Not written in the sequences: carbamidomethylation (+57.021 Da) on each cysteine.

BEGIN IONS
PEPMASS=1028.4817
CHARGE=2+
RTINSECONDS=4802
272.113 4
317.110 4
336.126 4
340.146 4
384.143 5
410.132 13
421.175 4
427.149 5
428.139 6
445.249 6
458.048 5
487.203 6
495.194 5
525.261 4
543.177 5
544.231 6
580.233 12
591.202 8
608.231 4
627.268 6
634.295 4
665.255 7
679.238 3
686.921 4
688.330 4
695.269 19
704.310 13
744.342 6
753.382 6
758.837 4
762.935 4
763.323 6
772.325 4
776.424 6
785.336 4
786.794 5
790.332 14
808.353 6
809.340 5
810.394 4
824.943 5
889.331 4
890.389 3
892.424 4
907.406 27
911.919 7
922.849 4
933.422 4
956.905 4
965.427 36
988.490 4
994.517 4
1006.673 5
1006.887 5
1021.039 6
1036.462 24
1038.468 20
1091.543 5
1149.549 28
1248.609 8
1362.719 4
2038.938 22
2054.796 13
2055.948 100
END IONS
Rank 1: SNDGAYSLVLAGGFADEVDR
Match probability: 90%
Lower-ranked matches: nothing close
Modified residues: none | Theoretical neutral mass: 2054.9545 Da | Mass error: -2.8 ppm | Explained intensity: 55% | Bond coverage: 8 of 19 | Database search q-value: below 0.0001 | Measured neutral mass: 2054.949 Da | Order not fixed by the main ion series: S1-D3, G4-Y6, G12-F14, A15-R20
Marked peaks:
2055.948 → prec
965.427 → y9
1149.549 → y11
907.406 → b9
1036.462 → y10
695.269 → b7
790.332 → b8-H2O
704.310 → y6
580.233 → a6
591.202 → b6-NH3
1248.609 → y12
428.139 → b5-NH3
808.353 → b8
1091.543 → b11
427.149 → b5-H2O
608.231 → b6
317.110 → b3
890.389 → b9-NH3

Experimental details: The specimen is from Bos taurus. Recorded for this sample: material: pool of 4 embryos; time: 8-12 cell stage. The proteins were cleaved with trypsin. Data were collected on timsTOF.